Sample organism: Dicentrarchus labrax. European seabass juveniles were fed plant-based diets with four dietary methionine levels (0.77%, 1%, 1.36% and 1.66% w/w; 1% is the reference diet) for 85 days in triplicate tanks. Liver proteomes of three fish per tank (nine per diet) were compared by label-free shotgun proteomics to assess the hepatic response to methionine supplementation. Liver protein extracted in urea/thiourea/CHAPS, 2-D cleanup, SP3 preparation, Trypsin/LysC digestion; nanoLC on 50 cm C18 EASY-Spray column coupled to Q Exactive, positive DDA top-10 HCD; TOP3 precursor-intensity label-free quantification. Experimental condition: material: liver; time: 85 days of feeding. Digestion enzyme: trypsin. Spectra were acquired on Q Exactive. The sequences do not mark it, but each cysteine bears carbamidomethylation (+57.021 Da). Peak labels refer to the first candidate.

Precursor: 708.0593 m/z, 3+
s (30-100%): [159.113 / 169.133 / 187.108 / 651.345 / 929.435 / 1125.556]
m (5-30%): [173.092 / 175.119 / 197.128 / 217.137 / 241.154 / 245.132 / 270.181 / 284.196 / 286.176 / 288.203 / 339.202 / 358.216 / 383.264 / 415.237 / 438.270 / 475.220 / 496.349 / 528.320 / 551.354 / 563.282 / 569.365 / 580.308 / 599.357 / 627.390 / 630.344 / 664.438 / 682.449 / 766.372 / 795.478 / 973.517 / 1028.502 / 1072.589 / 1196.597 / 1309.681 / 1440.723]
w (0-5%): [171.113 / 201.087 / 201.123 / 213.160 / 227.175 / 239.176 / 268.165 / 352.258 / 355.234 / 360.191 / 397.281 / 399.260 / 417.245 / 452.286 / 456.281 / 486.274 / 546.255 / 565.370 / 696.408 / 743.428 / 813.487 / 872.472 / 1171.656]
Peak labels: y_1 175.12 | y_2 288.20 | y_3 417.25 | y_4 580.31 | y_5 651.35 | y_6 766.37 | y_7 929.44 | y_8 1028.50 | y_9 1125.56 | y_9++ 563.28 | y_10 1196.60 | y_11 1309.68 | y_12 1440.72 | b_2 187.11 | b_3 286.18 | b_4 399.26 | b_5 456.28 | b_6 569.37 | b_7 682.45 | b_8 813.49 | b_3-H2O 268.17 | b_5-H2O 438.27 | b_6-H2O 551.35 | b_7-H2O 664.44 | b_8-H2O 795.48 | a_2 159.11 | internal PV-CO 169.13 | internal LG 171.11 | internal PV 197.13 | internal VL 213.16 | internal LM-CO 217.14 | internal LL 227.18 | internal LM 245.13 | internal VLG 270.18 | internal LGL 284.20 | internal LLM 358.22 | internal PVY 360.19 | internal VLGL 383.26 | internal LGLL 397.28 | internal GLLM 415.24 | internal PVYD 475.22 | internal PVYDA 546.26
First choice: SVVLGLLMLAPVYDAYELR 0.99
Modifications: none
Chemical formula: C99H160N22O27S
Precursor error: +0.8 ppm
Source protein: Annexin (anxa4, A0A8C4E9A3)
Position in protein: 87-105
Observed mass: 2121.156 Da
Probably mixed in: TALLDAAGVASLLSTAEAVVTEIPKEEK (4+), giving b_2 173.09 | y_5 630.34 | y_6 743.43 | y_7 872.47 | y_8 973.52 | y_9 1072.59 | y_10 1171.66